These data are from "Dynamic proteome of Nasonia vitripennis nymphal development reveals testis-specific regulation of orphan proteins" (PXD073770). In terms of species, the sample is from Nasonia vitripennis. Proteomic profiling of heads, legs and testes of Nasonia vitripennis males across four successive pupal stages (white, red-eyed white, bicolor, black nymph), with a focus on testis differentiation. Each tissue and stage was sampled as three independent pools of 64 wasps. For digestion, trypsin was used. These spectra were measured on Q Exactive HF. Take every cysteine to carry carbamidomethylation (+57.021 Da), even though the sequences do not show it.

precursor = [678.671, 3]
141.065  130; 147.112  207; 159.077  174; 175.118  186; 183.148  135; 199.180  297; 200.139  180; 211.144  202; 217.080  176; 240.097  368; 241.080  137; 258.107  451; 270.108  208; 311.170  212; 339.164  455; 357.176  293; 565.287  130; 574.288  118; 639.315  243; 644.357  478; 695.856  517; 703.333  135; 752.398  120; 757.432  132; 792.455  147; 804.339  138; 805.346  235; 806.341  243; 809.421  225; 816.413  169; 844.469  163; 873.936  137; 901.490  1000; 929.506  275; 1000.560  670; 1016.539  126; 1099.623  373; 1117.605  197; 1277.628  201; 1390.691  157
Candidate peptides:
#1 ASEENILCTSHLAANYLK [99%]
Modifications: only the fixed ones
Molecular formula: C87H140N24O30S
Theoretical neutral mass: 2032.9888 Da
Bond coverage: 11 of 17
Protein's organism: Nasonia vitripennis
Identified fragments: {"y1 +K": 147.112, "y7": 792.455, "y8 +H": 929.506, "y9 +S": 1016.539, "y10 +T": 1117.605, "y11 +C": 1277.628, "y11^2": 639.315, "y12 +L": 1390.691, "y12^2": 695.856, "y13^2 +I": 752.398, "y14^2 +N": 809.421, "y15^2 +E": 873.936, "b2 +AS": 159.077, "b2-H2O": 141.065, "b3-H2O": 270.108, "int. ENI-H2O": 339.164, "int. ENI": 357.176}